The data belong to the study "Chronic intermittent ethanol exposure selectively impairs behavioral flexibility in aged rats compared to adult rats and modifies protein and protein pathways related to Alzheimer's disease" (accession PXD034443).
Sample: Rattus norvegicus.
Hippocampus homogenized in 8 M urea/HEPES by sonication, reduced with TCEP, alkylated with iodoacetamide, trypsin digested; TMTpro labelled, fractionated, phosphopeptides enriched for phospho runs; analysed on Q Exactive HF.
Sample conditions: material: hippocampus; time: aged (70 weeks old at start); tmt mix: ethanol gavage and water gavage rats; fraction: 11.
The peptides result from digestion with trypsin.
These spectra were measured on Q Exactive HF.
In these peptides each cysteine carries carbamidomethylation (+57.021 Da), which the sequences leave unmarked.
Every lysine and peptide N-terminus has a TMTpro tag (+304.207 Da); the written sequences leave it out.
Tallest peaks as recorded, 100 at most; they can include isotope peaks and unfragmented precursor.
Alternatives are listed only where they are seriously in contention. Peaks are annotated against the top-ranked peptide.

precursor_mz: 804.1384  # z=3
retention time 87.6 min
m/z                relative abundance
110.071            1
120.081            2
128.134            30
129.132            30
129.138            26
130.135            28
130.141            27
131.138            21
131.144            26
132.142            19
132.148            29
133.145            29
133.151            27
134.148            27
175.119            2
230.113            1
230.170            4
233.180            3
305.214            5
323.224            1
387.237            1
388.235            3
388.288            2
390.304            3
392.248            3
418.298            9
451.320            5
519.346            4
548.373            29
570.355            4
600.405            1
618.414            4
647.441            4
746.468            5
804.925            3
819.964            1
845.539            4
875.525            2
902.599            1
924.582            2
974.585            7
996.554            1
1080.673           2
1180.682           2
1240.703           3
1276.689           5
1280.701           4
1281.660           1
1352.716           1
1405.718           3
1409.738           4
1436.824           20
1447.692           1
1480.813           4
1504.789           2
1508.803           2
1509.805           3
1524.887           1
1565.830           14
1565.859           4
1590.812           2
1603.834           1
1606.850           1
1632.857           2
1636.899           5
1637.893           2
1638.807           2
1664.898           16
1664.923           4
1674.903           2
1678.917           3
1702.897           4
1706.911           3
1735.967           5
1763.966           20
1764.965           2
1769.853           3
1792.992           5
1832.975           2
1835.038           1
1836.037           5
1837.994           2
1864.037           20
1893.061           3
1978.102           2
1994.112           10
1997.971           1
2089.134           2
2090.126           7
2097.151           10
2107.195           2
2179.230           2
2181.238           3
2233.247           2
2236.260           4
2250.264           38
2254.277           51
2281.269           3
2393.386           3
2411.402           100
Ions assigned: no assignments
Ranked matches: unknown